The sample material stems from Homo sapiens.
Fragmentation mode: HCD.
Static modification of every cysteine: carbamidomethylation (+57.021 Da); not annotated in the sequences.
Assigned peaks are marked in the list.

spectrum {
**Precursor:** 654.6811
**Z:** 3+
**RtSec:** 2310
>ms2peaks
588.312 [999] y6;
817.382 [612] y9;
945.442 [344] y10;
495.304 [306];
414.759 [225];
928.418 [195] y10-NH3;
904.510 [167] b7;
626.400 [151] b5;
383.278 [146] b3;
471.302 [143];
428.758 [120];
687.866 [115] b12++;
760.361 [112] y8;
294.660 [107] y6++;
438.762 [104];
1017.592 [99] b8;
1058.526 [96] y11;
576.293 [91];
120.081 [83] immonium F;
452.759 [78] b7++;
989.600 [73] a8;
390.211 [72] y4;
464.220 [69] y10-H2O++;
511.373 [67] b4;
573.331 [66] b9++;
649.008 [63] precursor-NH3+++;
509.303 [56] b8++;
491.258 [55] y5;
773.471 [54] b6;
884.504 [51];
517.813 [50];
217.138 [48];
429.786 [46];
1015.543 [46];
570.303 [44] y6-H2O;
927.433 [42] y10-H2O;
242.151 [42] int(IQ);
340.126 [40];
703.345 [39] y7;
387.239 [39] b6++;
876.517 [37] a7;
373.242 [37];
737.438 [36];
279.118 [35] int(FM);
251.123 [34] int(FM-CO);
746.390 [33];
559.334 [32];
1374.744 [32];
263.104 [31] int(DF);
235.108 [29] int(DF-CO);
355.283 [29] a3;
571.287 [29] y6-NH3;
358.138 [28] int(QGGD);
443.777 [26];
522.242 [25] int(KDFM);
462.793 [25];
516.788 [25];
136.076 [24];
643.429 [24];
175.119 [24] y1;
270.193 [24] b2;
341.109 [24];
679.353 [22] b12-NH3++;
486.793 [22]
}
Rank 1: RIIKDFMIQGGDPTGTGR - secure, 99%
Precursor mass error: +3.2 ppm
Cleavages seen: 14 of 17
Protein's organism: Homo sapiens
Order not fixed by the main ion series: R1-I2, G15-G17